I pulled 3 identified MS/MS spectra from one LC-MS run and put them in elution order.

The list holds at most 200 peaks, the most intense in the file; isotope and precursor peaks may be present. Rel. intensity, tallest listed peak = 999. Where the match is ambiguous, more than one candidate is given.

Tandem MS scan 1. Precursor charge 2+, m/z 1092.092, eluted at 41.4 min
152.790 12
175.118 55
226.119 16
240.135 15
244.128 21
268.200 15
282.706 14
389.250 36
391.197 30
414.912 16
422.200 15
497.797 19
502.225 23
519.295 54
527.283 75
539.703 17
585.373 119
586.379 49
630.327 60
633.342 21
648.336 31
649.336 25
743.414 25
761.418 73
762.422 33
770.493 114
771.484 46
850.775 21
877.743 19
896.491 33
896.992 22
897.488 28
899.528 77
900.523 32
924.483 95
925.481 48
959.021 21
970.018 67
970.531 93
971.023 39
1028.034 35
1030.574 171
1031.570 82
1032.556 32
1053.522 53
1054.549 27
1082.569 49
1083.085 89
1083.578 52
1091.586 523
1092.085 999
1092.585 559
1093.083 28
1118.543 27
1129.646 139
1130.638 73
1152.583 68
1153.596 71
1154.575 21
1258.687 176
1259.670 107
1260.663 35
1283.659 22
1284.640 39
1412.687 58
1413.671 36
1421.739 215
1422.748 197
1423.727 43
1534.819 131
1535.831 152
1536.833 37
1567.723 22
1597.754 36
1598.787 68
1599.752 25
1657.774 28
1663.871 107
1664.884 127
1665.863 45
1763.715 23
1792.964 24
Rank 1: KDFKELYEVMEGKPVTIR as its M+1 isotope
Probability correct: 0.99
Other candidates: none
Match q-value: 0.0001
Annotated peaks: 175.118: y1, 226.119: b2-H2O, 244.128: b2, 389.250: y3, 391.197: b3, 519.295: b4, 585.373: y5, 586.379: y5 isotope, 630.327: b5-H2O, 648.336: b5, 649.336: b5 isotope, 743.414: b6-H2O, 761.418: b6, 762.422: b6 isotope, 770.493: y7, 896.491: y15 2+, 896.992: y15 2+ isotope, 897.488: y15 2+ 2nd isotope, 899.528: y8, 900.523: y8 isotope, 924.483: b7, 925.481: b7 isotope, 970.018: y16 2+, 1030.574: y9, 1031.570: y9 isotope, 1053.522: b8, 1082.569: p-H2O 2+, 1083.085: p-NH3 2+, 1083.578: p-NH3 2+ isotope, 1091.586: p 2+, 1092.085: p 2+ isotope, 1092.585: p 2+ 2nd isotope, 1093.083: p 2+ 3rd isotope, 1129.646: y10, 1152.583: b9, 1153.596: b9 isotope, 1258.687: y11, 1283.659: b10, 1412.687: b11, 1421.739: y12, 1422.748: y12 isotope, 1534.819: y13, 1535.831: y13 isotope, 1536.833: y13 2nd isotope, 1663.871: y14, 1664.884: y14 isotope

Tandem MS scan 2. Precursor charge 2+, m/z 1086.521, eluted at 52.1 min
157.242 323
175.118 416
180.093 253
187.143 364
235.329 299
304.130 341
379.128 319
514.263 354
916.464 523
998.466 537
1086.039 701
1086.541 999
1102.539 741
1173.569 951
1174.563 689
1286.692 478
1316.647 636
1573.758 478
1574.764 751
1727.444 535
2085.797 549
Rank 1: SSFYLTDAIAADHFINETR as its M+1 isotope
Probability correct: 0.90
Other candidates: none
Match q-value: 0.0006
Annotated peaks: 175.118: y1, 304.130: b3-H2O, 916.464: y7, 998.466: b9, 1102.539: y9, 1173.569: y10, 1174.563: y10 isotope, 1573.758: y14, 1574.764: y14 isotope

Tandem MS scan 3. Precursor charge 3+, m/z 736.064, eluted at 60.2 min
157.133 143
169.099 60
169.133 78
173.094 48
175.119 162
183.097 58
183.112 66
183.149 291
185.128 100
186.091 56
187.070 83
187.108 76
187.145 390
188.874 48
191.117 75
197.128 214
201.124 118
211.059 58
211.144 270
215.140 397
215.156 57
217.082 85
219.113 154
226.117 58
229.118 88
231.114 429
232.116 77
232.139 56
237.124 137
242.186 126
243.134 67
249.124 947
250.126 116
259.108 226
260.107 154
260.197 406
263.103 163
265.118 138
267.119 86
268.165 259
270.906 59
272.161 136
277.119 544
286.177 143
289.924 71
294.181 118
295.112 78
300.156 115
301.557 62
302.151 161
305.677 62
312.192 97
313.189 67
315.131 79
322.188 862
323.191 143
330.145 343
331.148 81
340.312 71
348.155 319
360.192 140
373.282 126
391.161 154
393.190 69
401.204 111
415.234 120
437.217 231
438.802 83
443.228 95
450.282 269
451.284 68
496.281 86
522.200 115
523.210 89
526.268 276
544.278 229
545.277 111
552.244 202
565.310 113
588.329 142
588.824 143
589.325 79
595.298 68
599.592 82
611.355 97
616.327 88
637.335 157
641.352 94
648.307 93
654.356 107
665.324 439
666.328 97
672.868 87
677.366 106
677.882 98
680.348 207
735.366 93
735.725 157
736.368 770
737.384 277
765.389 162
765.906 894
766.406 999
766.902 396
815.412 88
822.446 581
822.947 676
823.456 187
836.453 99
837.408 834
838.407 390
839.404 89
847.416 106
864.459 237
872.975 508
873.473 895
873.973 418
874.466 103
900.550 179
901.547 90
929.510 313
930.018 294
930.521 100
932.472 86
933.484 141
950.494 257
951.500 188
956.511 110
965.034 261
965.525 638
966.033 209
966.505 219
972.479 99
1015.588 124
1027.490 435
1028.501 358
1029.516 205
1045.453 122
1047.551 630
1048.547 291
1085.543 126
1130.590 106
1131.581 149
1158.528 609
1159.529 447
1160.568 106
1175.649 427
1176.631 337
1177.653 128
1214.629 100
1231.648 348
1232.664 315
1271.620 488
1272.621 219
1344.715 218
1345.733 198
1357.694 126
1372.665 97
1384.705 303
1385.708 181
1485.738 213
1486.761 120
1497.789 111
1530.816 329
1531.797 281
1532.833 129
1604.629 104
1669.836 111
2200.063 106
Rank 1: EFALTLGELTDDEREIILK as its M+1 isotope
Probability correct: 0.99
Other candidates: none
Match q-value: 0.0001
Annotated peaks: 187.145: y3 2+, 242.186: y2-H2O, 249.124: a2, 250.126: a2 isotope, 259.108: b2-H2O, 260.197: y2, 268.165: internal-ALT-H2O, 272.161: internal-TLG, 277.119: b2, 286.177: internal-ALT, 300.156: internal-LGE, 330.145: b3-H2O, 331.148: b3-H2O isotope, 348.155: b3, 373.282: y3, 401.204: internal-TLGE, 443.228: b4-H2O, 544.278: b5-H2O, 545.277: b5-H2O isotope, 616.327: y10 2+, 672.868: y11 2+, 735.725: p 3+, 765.906: y13 2+, 766.406: y13 2+ isotope, 766.902: y13 2+ 2nd isotope, 822.446: y14 2+, 822.947: y14 2+ isotope, 823.456: y14 2+ 2nd isotope, 864.459: y15-NH3 2+, 872.975: y15 2+, 873.473: y15 2+ isotope, 873.973: y15 2+ 2nd isotope, 900.550: y7, 901.547: y7 isotope, 929.510: y16 2+, 930.018: y16 2+ isotope, 930.521: y16 2+ 2nd isotope, 956.511: b9-H2O, 965.034: y17 2+, 1015.588: y8, 1130.590: y9, 1214.629: y10-NH3, 1231.648: y10, 1344.715: y11, 1530.816: y13

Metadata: Species in the dataset: Anaerostipes caccae and Pseudoramibacter alactolyticus. The sample: material: cells; time: mid-exponential phase. For digestion, trypsin was used. Instrument: Q Exactive (fragmentation by HCD).